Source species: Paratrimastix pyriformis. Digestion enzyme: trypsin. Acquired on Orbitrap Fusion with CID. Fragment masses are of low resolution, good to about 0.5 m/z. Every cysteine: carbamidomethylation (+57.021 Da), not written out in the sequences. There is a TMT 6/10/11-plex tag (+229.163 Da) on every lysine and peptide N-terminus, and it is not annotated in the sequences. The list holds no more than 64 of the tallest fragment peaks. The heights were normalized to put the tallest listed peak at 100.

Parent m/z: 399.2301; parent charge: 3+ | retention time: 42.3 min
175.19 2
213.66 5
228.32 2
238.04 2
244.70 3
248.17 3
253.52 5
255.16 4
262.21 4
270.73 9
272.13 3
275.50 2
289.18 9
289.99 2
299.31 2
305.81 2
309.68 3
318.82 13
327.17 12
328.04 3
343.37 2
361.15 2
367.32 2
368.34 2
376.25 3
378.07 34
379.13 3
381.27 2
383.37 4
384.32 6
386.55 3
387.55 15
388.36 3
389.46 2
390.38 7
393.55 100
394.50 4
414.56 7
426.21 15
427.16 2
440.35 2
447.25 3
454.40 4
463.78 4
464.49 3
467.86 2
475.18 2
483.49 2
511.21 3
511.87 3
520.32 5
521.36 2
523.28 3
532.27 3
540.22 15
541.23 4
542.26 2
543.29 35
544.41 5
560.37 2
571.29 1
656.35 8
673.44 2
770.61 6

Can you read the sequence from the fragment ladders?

The neutral mass calculated from the precursor m/z 399.2301 and charge 3+ is 1194.668 Da.

y series (read from the C-terminus; start 19.018, water plus a proton):
y1 175.19: +156.17 = R
y2 289.18: +113.99 = N
y3 426.21: +137.03 = H
y4 540.22: +114.01 = N
Interval from the last y ion to the full peptide (MH+): 655.46 = an unassigned stretch

With a proton (1.007) as the starting point, the b ladder from the N-terminus reads:
b(n) 543.29: +542.28 = an unassigned stretch
b(n) 656.35: +113.06 = L/I

Result: <542.28>LNHNR, incomplete where a mass is shown. L = Leu or Ile.

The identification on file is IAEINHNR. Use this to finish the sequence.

- [TMT6plex]-IAE: calculated 542.327, observed 542.28
Total: 1194.667 Da calculated, 1194.668 Da from the precursor.

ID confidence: 0.99
Peak annotations: 175.19 y1; 270.73 y4^2+; 289.18 y2; 318.82 y5-17^2+; 327.17 y5^2+; 393.55 parent-18^3+; 426.21 y3; 427.16 y3 13C; 454.40 b6^2+; 540.22 y4; 541.23 y4 13C; 543.29 b3; 544.41 b3 13C; 656.35 b4